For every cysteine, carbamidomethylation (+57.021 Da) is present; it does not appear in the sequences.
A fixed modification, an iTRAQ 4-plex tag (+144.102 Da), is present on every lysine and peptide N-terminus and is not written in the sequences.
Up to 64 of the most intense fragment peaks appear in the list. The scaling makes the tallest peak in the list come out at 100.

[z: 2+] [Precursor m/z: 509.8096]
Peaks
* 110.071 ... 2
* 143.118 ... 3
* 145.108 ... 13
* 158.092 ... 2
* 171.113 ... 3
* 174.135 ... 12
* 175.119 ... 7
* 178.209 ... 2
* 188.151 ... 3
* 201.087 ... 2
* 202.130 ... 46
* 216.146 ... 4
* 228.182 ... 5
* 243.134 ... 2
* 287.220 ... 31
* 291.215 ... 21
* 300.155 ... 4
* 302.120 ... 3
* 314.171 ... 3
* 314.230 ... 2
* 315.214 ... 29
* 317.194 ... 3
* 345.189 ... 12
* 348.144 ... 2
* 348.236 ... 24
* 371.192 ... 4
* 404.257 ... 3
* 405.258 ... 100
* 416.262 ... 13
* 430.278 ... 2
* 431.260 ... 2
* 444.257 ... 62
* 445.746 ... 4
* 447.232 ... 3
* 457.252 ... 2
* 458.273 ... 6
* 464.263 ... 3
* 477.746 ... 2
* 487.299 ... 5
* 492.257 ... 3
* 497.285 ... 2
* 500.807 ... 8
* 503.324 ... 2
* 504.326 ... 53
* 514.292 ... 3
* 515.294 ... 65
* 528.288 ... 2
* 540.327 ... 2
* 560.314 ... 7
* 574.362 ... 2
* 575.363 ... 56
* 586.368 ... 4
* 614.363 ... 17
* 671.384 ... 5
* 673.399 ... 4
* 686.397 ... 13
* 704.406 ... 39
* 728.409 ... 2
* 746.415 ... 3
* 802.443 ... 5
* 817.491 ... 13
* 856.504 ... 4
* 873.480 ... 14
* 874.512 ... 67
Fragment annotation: 143.118 = internal AV-CO | 145.108 = cleaved tag | 171.113 = internal AV | 174.135 = a1 | 201.087 = internal EA | 202.130 = b1 | 243.134 = internal IE | 287.220 = a2 | 291.215 = y1 | 300.155 = internal EAV | 314.171 = internal IEA | 315.214 = b2 | 348.236 = y2 | 405.258 = y3 | 416.262 = a3 | 444.257 = b3 | 487.299 = y4-NH3 | 497.285 = b4-H2O | 500.807 = precursor-H2O^2+ | 504.326 = y4 | 515.294 = b4 | 575.363 = y5 | 586.368 = a5 | 614.363 = b5 | 671.384 = b6 | 686.397 = y6-H2O | 704.406 = y6 | 728.409 = b7 | 817.491 = y7
Best hit: GIEAVGGK, almost certain
Mods: only the fixed ones
Chemical formula: C39[13C]6H79N11[15N]2O13
Calculated monoisotopic mass: 1017.6062 Da
Matched intensity: 77%
From protein: Cytochrome b-c1 complex subunit 2, mitochondrial (Uqcrc2, Q9DB77)
Observed mass: 1017.605 Da

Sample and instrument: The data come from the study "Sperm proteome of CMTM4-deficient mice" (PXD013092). Sample: Mus musculus. Recorded for this sample: material: sperm; itraq mix: Cmtm4 knockout and wild type. The sample was digested using trypsin. Source instrument: Q Exactive.